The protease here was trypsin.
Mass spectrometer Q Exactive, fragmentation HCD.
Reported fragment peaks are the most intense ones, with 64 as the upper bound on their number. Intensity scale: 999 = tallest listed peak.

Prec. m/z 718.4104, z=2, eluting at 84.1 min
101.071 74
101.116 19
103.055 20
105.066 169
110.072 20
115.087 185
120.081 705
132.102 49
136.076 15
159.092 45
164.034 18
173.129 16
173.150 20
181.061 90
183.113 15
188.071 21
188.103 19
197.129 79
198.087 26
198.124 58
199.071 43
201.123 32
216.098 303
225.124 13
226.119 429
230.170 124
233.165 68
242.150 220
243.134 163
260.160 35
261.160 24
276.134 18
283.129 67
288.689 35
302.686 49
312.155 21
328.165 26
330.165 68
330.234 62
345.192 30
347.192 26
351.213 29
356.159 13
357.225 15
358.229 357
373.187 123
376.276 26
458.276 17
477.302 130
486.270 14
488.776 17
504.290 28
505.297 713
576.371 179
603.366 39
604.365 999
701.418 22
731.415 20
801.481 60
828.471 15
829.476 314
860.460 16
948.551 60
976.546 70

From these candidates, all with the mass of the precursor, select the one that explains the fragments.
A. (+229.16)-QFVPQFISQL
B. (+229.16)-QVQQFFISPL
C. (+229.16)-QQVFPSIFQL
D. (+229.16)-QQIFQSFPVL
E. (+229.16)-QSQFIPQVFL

A, that is, (+229.16)-QFVPQFISQL. Count the b and y ions that match: 9 for A, 2 for B, 4 for C, 2 for D and 2 for E.

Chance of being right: 99%
Interpreted peaks:
101.07	imm(Q)
120.08	imm(F)
132.10	y1
173.13	int(IS-CO)
183.11	int(IS-H2O)
188.10	int(SQ-CO)
197.13	int(VP)
198.09	int(SQ-H2O)
198.12	int(PQ-CO)
201.12	int(IS)
216.10	int(SQ)
226.12	int(PQ)
230.17	intact tag
233.17	int(FI-CO)
242.15	y2-H2O
243.13	y2-NH3
260.16	y2
261.16	int(FI)
276.13	int(QF)
330.17	y3-NH3
330.23	a1
347.19	y3
358.23	b1
373.19	int(PQF)
477.30	a2
486.27	int(PQFI)
505.30	b2
576.37	a3
604.37	b3
701.42	b4
801.48	a5
829.48	b5
948.55	a6
976.55	b6